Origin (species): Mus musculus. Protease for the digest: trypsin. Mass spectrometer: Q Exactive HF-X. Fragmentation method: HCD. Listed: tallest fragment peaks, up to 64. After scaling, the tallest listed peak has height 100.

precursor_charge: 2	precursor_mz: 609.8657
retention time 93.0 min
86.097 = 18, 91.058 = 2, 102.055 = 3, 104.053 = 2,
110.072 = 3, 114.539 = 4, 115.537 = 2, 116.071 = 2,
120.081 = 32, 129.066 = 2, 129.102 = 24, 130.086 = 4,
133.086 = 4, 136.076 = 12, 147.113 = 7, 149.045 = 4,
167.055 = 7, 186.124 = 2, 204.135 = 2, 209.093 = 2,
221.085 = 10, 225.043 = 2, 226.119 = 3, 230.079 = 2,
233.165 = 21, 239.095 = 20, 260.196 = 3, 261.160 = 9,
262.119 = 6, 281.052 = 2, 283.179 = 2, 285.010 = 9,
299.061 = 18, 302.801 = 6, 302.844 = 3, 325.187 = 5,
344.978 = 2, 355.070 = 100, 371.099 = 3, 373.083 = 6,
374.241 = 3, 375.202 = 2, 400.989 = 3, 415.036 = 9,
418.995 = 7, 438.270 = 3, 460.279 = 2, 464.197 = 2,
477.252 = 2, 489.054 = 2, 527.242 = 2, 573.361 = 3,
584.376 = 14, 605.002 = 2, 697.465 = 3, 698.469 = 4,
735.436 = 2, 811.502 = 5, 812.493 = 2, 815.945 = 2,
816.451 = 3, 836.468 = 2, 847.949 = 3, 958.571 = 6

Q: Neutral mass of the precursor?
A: With 1.00728 as the proton mass, (m/z − 1.00728) × 2 = 1217.717 Da.

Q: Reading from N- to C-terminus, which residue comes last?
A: K, that is, lysine.

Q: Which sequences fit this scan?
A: FLFNLPLNIK, probability 99%

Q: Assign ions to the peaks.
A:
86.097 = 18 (immonium L/I), 91.058 = 2 (n/a), 102.055 = 3 (n/a), 104.053 = 2 (n/a),
110.072 = 3 (n/a), 114.539 = 4 (n/a), 115.537 = 2 (n/a), 116.071 = 2 (n/a),
120.081 = 32 (immonium F), 129.066 = 2 (n/a), 129.102 = 24 (y_1-H2O), 130.086 = 4 (y_1-NH3),
133.086 = 4 (n/a), 136.076 = 12 (n/a), 147.113 = 7 (y_1), 149.045 = 4 (n/a),
167.055 = 7 (n/a), 186.124 = 2 (n/a), 204.135 = 2 (n/a), 209.093 = 2 (n/a),
221.085 = 10 (n/a), 225.043 = 2 (n/a), 226.119 = 3 (n/a), 230.079 = 2 (n/a),
233.165 = 21 (a_2), 239.095 = 20 (n/a), 260.196 = 3 (y_2), 261.160 = 9 (b_2),
262.119 = 6 (n/a), 281.052 = 2 (n/a), 283.179 = 2 (n/a), 285.010 = 9 (n/a),
299.061 = 18 (n/a), 302.801 = 6 (n/a), 302.844 = 3 (n/a), 325.187 = 5 (NLP internal),
344.978 = 2 (n/a), 355.070 = 100 (n/a), 371.099 = 3 (n/a), 373.083 = 6 (n/a),
374.241 = 3 (y_3), 375.202 = 2 (LFN internal), 400.989 = 3 (n/a), 415.036 = 9 (n/a),
418.995 = 7 (n/a), 438.270 = 3 (NLPL internal), 460.279 = 2 (n/a), 464.197 = 2 (n/a),
477.252 = 2 (n/a), 489.054 = 2 (n/a), 527.242 = 2 (n/a), 573.361 = 3 (n/a),
584.376 = 14 (y_5), 605.002 = 2 (n/a), 697.465 = 3 (y_6), 698.469 = 4 (n/a),
735.436 = 2 (n/a), 811.502 = 5 (y_7), 812.493 = 2 (n/a), 815.945 = 2 (n/a),
816.451 = 3 (n/a), 836.468 = 2 (n/a), 847.949 = 3 (n/a), 958.571 = 6 (y_8)

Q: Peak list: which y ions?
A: y1, y2, y3, y5, y6, y7 and y8.

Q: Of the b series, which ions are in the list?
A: b2.